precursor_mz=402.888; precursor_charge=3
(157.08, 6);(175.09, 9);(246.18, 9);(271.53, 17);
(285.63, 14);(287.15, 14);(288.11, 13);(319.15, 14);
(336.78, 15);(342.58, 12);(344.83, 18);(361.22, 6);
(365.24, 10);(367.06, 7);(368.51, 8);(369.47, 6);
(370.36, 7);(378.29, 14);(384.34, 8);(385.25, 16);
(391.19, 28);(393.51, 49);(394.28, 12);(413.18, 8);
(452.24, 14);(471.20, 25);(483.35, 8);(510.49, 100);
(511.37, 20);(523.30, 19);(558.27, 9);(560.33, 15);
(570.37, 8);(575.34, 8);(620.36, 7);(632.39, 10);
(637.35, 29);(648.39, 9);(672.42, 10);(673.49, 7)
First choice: LTQQVNASFAK (very strong)
Modified residues: none | Chemical formula: C53H87N15O17 | Calculated mass: 1205.6404 Da | Share of listed intensity explained: 25% | Order taken from the database: L1-Q4, F9-K11
Identified fragments: b5(2+) at 285.63; y6(2+) at 319.15; y3 at 365.24; b7(2+) at 378.29; y4 at 452.24; b4 at 471.20; y5 at 523.30; b5 at 570.37; y6-17 at 620.36; y6 at 637.35

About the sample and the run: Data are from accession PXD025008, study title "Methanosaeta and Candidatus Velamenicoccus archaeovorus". Experimental condition: run type: fraction series; organism: Methanosaeta and Candidatus Velamenicoccus archaeovorus (enrichment culture); material: cells; medium: methanogenic medium with limonene as carbon source; fraction: gel slice 10. Proteins were digested with trypsin. The peptide ions were fragmented by CID; the mass spectrometer was LTQ Orbitrap Velos. Fragment masses are of low resolution, good to about 0.5 m/z.